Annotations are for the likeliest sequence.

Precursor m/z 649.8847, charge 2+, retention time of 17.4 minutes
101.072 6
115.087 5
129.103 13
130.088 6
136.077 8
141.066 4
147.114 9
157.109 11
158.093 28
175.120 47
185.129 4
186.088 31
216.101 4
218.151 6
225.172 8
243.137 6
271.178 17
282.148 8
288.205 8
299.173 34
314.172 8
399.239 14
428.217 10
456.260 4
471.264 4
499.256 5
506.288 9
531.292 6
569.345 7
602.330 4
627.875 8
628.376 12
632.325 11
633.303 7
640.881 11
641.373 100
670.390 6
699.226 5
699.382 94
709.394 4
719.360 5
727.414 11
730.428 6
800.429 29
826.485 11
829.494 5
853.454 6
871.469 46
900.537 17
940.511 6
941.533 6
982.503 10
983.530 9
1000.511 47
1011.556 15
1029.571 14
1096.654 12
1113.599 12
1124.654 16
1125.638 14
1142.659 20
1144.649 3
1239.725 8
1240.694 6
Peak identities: {"y1 +R": 175.120, "y2 +L": 288.205, "y7": 730.428, "y8 +V": 829.494, "y9 +A": 900.537, "y10 +E": 1029.571, "y11 +I": 1142.659, "b3 +RIE": 399.239, "b5 +AV": 569.345, "b6 +T": 670.390, "b7 +G": 727.414, "b8 +V": 826.485, "b10 +NA": 1011.556, "b10^2": 506.288, "b11 +L": 1124.654, "y1-H2O": 157.109, "y1-NH3": 158.093, "y2-NH3": 271.178, "y4-NH3": 456.260, "y11-NH3": 1125.638, "b7-H2O": 709.394, "a11": 1096.654, "prec-H2O^2": 640.881, "prec-NH3^2": 641.373, "int. AL": 185.129, "int. IE": 243.137, "int. IEA": 314.172}
Matches:
1) RIEAVTGVNALR	high
PTMs: none; Error: +6.3 ppm; Explained intensity: 46%; Backbone bonds with an ion: 10 of 11; Source protein: Alanine--tRNA ligase (alaS, A0A4P6HHZ8); Protein positions: 700-711; Precursor neutral mass: 1297.755 Da; Residues the ladder does not order: N9-A10
Likely interfering peptide: NALEATPAGGEIR [z=2] - b2 186.088, b3 299.173, b4 428.217, b5 499.256, y5 531.292, y6 602.330, y7 699.382, y8 800.429, y9 871.469, y10 1000.511, y11 1113.599

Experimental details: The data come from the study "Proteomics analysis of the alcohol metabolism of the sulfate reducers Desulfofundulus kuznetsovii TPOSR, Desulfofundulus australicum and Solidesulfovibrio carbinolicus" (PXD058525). Recorded for this sample: material: cells; genotype: wild type; treatment: electron donor: ethanol; dose: 20 mM; medium: sulfate basal medium with cobalt and vitamin B12; time: mid-exponential phase. Enzymatic digestion was performed using trypsin. Note that the data were acquired on Orbitrap Exploris 480 with HCD fragmentation.